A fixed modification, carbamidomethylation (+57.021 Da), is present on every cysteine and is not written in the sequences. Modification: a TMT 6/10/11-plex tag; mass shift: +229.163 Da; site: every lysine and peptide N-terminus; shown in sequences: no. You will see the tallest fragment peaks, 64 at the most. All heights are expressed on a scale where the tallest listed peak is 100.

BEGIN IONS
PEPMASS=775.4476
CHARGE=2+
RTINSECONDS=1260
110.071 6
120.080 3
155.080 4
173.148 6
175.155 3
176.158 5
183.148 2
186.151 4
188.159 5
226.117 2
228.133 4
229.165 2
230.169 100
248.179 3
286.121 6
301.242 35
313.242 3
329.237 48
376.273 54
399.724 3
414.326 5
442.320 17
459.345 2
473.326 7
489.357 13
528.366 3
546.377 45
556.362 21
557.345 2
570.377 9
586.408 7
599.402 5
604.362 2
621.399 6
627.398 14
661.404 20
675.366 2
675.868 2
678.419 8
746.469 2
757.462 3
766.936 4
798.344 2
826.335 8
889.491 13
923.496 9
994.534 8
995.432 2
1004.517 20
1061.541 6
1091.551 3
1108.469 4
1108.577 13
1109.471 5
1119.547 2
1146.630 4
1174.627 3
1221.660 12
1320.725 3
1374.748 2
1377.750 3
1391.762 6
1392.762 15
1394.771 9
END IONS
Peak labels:
* 376.273 = y1
* 489.357 = y2
* 546.377 = y3
* 661.404 = y4
* 923.496 = y6
* 994.534 = y7
* 1108.577 = y8
* 1221.660 = y9
* 329.237 = b1
* 442.320 = b2
* 556.362 = b3
* 627.398 = b4
* 889.491 = b6
* 1004.517 = b7
* 1061.541 = b8
* 1174.627 = b9
* 1091.551 = y8-NH3
* 301.242 = a1
* 414.326 = a2
* 528.366 = a3
* 599.402 = a4
* 1146.630 = a9
* 766.936 = parent-NH3²⁺
* 228.133 = internal-IN
* 120.080 = imm F
* 230.169 = tag ion
Candidates, best first:
1) VINAFDDGLK | almost certain, 99%
Chemical formula: C65[13C]8H118N14[15N]2O20
Error: -7.2 ppm
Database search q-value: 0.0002

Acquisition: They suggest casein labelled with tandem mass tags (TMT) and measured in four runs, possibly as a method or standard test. The proteins were cleaved with trypsin. Precursor fragmentation: HCD.